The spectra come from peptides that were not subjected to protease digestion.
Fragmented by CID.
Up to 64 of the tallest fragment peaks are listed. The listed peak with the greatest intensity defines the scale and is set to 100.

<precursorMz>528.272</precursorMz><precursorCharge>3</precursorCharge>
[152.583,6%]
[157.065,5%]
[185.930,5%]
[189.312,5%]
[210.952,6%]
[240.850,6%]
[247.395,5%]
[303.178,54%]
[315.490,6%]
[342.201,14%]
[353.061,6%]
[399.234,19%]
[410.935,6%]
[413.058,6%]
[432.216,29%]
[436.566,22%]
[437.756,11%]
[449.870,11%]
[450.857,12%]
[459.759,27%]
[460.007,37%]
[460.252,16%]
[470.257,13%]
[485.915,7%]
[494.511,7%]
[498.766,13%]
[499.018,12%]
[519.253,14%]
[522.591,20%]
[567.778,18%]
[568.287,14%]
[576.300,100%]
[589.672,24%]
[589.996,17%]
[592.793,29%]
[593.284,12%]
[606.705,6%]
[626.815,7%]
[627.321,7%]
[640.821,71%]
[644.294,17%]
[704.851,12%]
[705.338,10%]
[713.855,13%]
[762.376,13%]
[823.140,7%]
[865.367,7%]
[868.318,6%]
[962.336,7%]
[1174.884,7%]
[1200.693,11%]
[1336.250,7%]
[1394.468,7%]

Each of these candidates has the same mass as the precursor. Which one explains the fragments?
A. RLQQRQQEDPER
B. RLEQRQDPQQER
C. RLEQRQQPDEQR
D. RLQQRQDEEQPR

Candidate C. b and y ions with a match: 4 for A, 8 for B, 11 for C and 3 for D.

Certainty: firm
Interpreted peaks:
* 303.178 = y2
* 432.216 = y3
* 644.294 = y5
* 592.793 = y9(2+)
* 713.855 = y11(2+)
* 399.234 = b3
* 342.201 = b5(2+)
* 470.257 = b7(2+)
* 576.300 = b9(2+)
* 640.821 = b10(2+)
* 704.851 = b11(2+)
* 705.338 = y11-NH3(2+)